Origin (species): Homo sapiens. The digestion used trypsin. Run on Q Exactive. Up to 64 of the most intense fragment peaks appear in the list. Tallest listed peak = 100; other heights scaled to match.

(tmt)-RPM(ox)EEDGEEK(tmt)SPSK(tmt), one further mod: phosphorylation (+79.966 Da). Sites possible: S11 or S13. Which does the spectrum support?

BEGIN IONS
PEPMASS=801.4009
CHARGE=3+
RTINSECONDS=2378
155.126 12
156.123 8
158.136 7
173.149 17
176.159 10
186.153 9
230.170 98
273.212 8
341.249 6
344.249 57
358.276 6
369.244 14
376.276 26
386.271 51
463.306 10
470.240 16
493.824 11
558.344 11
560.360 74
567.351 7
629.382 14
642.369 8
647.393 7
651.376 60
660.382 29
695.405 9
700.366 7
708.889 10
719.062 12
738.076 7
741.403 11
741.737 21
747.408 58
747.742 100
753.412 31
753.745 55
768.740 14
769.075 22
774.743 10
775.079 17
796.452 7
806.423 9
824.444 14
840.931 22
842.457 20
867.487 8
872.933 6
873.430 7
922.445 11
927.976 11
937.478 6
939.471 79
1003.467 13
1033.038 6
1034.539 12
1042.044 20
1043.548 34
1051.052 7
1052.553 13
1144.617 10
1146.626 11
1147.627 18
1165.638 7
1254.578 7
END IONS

Modification at S11 explains y2 at 463.306 and y3 at 560.360; modification at S13 does not. Assigned site S11: (tmt)-RPM(ox)EEDGEEK(tmt)S(ph)PSK(tmt).

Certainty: 0.99
Annotation:
m/z 230.170: whole tag
m/z 939.471: b6-CH4SO
m/z 560.360: y3
m/z 651.376: y8-H3PO4²⁺
m/z 386.271: b1
m/z 376.276: y1
m/z 769.075: p-H3PO4³⁺ isotope
m/z 629.382: y4-H3PO4
m/z 768.740: p-H3PO4³⁺
m/z 824.444: b5-CH4SO
m/z 1003.467: b6
m/z 558.344: y6-H3PO4²⁺
m/z 493.824: y5-H3PO4²⁺
m/z 463.306: y2
m/z 708.889: y9-H3PO4²⁺
m/z 695.405: b4-CH4SO
m/z 873.430: b11-H3PO4²⁺ isotope
m/z 700.366: y8²⁺
m/z 1254.578: b9-CH4SO
m/z 872.933: b11-H3PO4²⁺
m/z 358.276: a1